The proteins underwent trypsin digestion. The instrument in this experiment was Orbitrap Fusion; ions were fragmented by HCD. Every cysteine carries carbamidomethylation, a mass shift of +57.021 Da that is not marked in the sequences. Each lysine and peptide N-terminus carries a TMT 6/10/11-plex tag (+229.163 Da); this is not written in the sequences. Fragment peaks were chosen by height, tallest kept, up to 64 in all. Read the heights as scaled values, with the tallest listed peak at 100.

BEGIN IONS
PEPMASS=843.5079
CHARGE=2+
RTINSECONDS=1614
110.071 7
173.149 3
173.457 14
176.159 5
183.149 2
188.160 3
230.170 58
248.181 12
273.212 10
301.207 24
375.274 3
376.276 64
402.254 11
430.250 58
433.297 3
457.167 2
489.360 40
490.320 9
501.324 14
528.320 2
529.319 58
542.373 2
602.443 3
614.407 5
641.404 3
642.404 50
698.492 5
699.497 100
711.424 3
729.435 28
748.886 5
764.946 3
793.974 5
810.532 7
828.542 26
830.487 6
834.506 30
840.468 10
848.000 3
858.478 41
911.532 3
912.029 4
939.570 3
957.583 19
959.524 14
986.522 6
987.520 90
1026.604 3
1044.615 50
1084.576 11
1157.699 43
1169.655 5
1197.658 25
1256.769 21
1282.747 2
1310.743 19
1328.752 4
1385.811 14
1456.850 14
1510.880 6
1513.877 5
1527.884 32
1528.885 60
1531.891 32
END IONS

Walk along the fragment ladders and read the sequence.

The uncharged mass of the precursor at m/z 843.5079 (2+) is 1685.001 Da.

y-ion ladder, read starting at the C-terminus, from H2O plus a proton (19.018):
y1 376.276: +357.258 = K(+229.16)
y2 489.360: +113.084 = L/I
y3 602.443: +113.083 = L/I
y4 699.497: +97.054 = P
y5 828.542: +129.045 = E
y6 957.583: +129.041 = E
y7 1044.615: +87.032 = S
y8 1157.699: +113.084 = L/I
y9 1256.769: +99.070 = V
y10 1385.811: +129.042 = E
How far from the last y ion to MH+? 300.20 = A with the terminal +229.16

The b ladder begins at 1.007 (a proton) and is read from the N-terminus:
b1 301.207: +300.200 = A with the terminal +229.16
b2 430.250: +129.043 = E
b3 529.319: +99.069 = V
b4 642.404: +113.085 = L/I
b5 729.435: +87.031 = S
b6 858.478: +129.043 = E
b7 987.520: +129.042 = E
b8 1084.576: +97.056 = P
b9 1197.658: +113.082 = L/I
b10 1310.743: +113.085 = L/I
Step from the final b ion to the whole peptide (MH+ - H2O): 357.25 = K(+229.16)

AEVLSEEPILK, calculated mass 1685.002 Da, is the peptide that was matched. The masses do not tell L from I, so that choice is not read from the ladders.

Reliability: confident, 99%
Interpreted peaks: 699.50 [y4]; 987.52 [b7]; 376.28 [y1]; 430.25 [b2]; 529.32 [b3]; 230.17 [intact tag]; 642.40 [b4]; 1044.62 [y7]; 1157.70 [y8]; 858.48 [b6]; 489.36 [y2]; 834.51 [parent-H2O^2+]; 729.44 [b5]; 828.54 [y5]; 1197.66 [b9]; 301.21 [b1]; 1256.77 [y9]; 1310.74 [b10]; 957.58 [y6]; 501.32 [a3]; 959.52 [a7]; 1385.81 [y10]; 402.25 [a2]; 1084.58 [b8]; 840.47 [b6-H2O]; 273.21 [a1]; 810.53 [y5-H2O]; 830.49 [a6]; 1169.66 [a9]; 614.41 [a4]; 939.57 [y6-H2O]; 602.44 [y3]; 1026.60 [y7-H2O]; 711.42 [b5-H2O]; 1282.75 [a10]